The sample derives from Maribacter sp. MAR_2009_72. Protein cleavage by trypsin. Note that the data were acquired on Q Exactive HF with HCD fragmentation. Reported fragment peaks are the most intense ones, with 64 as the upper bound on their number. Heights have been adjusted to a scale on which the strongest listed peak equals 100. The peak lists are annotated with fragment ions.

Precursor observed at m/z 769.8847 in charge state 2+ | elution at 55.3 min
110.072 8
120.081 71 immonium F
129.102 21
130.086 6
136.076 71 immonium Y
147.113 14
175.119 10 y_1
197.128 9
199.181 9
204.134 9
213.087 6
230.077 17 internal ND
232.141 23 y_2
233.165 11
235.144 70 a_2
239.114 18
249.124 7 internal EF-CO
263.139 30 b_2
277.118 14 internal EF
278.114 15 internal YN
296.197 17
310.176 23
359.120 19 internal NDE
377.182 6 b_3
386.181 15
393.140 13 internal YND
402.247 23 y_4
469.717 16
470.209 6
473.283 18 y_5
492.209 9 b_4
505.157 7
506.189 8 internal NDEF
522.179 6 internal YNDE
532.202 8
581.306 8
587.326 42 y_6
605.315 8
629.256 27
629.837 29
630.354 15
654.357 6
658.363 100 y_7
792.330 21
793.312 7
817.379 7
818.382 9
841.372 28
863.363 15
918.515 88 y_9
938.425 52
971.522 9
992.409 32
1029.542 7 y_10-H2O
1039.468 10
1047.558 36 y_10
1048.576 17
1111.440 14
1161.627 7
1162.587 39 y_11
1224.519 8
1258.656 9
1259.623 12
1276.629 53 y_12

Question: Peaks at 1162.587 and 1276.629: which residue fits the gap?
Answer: The gap amounts to 114.042; the matching residue is asparagine (N) at residue mass 114.043.

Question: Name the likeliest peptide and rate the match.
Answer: VYNDEFLANAGIGR
Conf.: firm

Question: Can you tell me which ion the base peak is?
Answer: m/z 658.363 is y_7: the last 7 residues (ANAGIGR), charge 1+.

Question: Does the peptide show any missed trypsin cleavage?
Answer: No.

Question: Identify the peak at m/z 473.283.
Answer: The signal at m/z 473.283 is annotated y_5: the last 5 residues (AGIGR), charge 1+.